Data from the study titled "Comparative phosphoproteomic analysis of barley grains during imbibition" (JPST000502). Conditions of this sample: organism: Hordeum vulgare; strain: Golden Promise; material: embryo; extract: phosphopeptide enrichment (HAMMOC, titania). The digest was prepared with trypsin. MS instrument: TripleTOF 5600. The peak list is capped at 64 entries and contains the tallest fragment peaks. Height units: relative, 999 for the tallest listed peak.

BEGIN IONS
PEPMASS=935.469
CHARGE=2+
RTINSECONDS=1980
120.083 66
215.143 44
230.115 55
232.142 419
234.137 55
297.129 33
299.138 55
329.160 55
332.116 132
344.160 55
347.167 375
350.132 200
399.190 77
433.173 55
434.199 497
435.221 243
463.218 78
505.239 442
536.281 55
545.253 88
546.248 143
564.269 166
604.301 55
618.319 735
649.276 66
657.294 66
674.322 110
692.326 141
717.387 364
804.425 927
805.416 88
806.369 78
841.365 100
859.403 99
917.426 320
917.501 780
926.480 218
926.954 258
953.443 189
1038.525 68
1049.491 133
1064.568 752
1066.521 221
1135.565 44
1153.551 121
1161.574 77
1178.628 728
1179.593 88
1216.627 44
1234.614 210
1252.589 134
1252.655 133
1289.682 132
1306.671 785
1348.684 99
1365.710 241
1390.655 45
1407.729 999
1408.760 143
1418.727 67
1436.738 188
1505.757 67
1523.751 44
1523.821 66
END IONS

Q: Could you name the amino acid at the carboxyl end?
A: R (arginine).

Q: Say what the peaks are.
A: y_2 +GR = 232.142 | y_3 +N[Deamidated] = 347.167 | y_4 +S = 434.199 | y_5 +A = 505.239 | y_6 +L = 618.319 | y_7 +V = 717.387 | y_8 +S = 804.425 | y_9 +L = 917.501 | y_10 +F = 1064.568 | y_11 +N = 1178.628 | y_12 +Q = 1306.671 | y_13 +T = 1407.729 | b_3 +FSD = 350.132 | b_4 +I = 463.218 | b_5 +T = 564.269 | b_6 +Q = 692.326 | b_7 +N = 806.369 | b_8 +F = 953.443 | b_9 +L = 1066.521 | b_10 +S = 1153.551 | b_12 +VL = 1365.710 | b_13 +A = 1436.738 | b_14 +S = 1523.751 | y_11-NH3 = 1161.574 | b_5-H2O = 546.248 | b_6-H2O = 674.322 | b_9-NH3 = 1049.491 | b_11-H2O = 1234.614 | b_12-NH3 = 1348.684 | b_13-H2O = 1418.727 | b_14-H2O = 1505.757 | a_4 = 435.221 | a_9 = 1038.525 | p-H2O++ = 926.480 | p-NH3++ = 926.954 | TQ internal = 230.115 | immonium F = 120.083

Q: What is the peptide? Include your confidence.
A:
1. FSDITQNFLSVLASN[Deamidated]GR	firm, 99%

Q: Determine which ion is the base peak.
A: The ion observed at m/z 1407.729 is y_13. It represents the last 13 residues (TQNFLSVLASNGR), charge 1+.